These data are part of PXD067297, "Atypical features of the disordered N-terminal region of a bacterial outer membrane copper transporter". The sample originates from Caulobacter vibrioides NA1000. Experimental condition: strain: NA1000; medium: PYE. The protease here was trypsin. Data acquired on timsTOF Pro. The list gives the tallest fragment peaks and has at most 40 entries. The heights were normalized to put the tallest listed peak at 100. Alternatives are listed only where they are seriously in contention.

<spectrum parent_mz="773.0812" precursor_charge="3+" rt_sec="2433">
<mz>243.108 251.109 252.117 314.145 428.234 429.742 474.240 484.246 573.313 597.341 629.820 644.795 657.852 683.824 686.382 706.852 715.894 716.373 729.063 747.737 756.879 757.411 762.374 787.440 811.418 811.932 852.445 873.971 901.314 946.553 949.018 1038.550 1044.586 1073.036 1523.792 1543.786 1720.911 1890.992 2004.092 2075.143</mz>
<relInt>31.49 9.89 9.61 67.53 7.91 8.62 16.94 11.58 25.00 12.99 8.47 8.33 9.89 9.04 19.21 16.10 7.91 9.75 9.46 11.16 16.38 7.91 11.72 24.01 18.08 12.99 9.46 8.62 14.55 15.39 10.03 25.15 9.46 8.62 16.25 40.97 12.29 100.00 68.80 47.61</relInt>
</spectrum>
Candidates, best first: {"NQAIGIVPLHDDGTVTLVGQNR": "confident"}
Modified residues: none
Chemical formula: C99H165N31O33
Calculated monoisotopic mass: 2316.2186 Da
Matched intensity: 63%
Cleavages seen: 12 of 21
Ion assignments: {"y4": 474.240, "y5": 573.313, "y6": 686.382, "y7": 787.440, "y10": 1044.586, "y15++": 811.418, "y16": 1720.911, "y18": 1890.992, "y19": 2004.092, "y20": 2075.143, "b2": 243.108, "b3": 314.145, "b5": 484.246, "b6": 597.341, "b14++": 716.373, "y16-NH3++": 852.445, "b15-H2O++": 756.879}